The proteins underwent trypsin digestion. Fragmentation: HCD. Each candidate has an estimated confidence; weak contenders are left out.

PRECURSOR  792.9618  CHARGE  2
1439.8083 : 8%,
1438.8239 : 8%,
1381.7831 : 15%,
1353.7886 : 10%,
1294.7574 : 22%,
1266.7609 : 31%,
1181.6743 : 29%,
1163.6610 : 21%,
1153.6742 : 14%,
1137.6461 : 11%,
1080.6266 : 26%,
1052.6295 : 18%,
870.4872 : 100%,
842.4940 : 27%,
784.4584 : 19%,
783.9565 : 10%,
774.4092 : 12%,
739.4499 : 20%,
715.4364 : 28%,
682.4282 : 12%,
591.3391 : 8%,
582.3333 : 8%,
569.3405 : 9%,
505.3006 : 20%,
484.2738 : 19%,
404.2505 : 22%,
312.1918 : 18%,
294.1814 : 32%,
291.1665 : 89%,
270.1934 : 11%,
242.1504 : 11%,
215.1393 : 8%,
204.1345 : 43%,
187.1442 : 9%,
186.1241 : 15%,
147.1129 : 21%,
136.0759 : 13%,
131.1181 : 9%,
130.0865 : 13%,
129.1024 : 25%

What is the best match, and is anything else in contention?
RIPTTIGMPLTISGK, very strong

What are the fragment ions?
- y1, 147.1129
- y2, 204.1345
- y3, 291.1665
- y4, 404.2505
- y5, 505.3006
- y7, 715.4364
- b2, 270.1934
- b5, 569.3405
- b6, 682.4282
- b7, 739.4499
- b8, 870.4872
- b9(2+), 484.2738
- b10, 1080.6266
- b11, 1181.6743
- b11(2+), 591.3391
- b12, 1294.7574
- b13, 1381.7831
- b14, 1438.8239
- y1-H2O, 129.1024
- y1-NH3, 130.0865
- y2-H2O, 186.1241
- b11-H2O, 1163.6610
- b11-H2O(2+), 582.3333
- a8, 842.4940
- a10, 1052.6295
- a11, 1153.6742
- a12, 1266.7609
- a13, 1353.7886
- precursor-H2O(2+), 783.9565
- int TI-CO, 187.1442
- int TI, 215.1393
- int IPT-H2O, 294.1814
- int IPT, 312.1918
- precursor-H2O(2+) iso1, 784.4584

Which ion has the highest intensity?
The identity of the m/z 870.4872 peak is b8: the first 8 residues (RIPTTIGM), charge 1+.